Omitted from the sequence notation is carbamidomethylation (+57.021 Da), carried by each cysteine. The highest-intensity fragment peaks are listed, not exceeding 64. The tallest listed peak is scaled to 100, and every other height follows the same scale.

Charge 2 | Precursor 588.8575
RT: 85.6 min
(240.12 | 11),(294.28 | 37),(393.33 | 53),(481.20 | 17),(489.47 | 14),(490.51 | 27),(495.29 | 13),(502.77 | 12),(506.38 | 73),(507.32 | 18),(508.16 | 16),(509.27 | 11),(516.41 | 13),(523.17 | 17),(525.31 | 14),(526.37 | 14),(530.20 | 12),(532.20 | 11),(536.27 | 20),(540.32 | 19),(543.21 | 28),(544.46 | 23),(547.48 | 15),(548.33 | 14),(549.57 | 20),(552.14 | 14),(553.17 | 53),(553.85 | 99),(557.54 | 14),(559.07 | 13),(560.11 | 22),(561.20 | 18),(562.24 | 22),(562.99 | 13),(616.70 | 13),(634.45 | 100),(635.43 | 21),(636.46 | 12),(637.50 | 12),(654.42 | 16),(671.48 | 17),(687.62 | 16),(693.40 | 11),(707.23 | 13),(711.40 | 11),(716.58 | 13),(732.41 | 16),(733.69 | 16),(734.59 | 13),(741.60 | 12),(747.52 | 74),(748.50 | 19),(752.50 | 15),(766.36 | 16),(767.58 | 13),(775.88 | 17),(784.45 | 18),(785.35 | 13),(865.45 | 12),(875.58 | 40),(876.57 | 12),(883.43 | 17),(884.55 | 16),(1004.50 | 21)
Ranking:
1. ATEQLQIVLR[Label:13C(6)] | 99%
PTMs: a heavy SILAC label on R10
Chemical formula: C45[13C]6H91N15O16
Matched intensity: 44%
Protein match: Importin-4 (IPO4, Q8TEX9)
Protein's organism: Homo sapiens
Neutral mass: 1175.700 Da
Order taken from the database: L9-R10
Peak labels: 294.28 -> y2, 393.33 -> y3, 506.38 -> y4, 634.45 -> y5, 747.52 -> y6, 875.58 -> y7, 1004.50 -> y8, 502.77 -> y8++, 553.17 -> y9++, 543.21 -> b5, 784.45 -> b7, 883.43 -> b8, 525.31 -> b5-H2O, 865.45 -> b8-H2O, 507.32 -> y4 iso1, 635.43 -> y5 iso1, 748.50 -> y6 iso1, 876.57 -> y7 iso1

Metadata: Species: Homo sapiens. Recorded for this sample: strain: RPE-1; material: cell lysate; extract: GFP nanotrap immunoprecipitation; silac channels: GFP (light), GFP-SNX3 (medium), GFP-SNX12 (heavy). Digest: trypsin. Data were collected with CID fragmentation on LTQ Orbitrap Velos. Expect fragment mass errors of up to 0.5 m/z.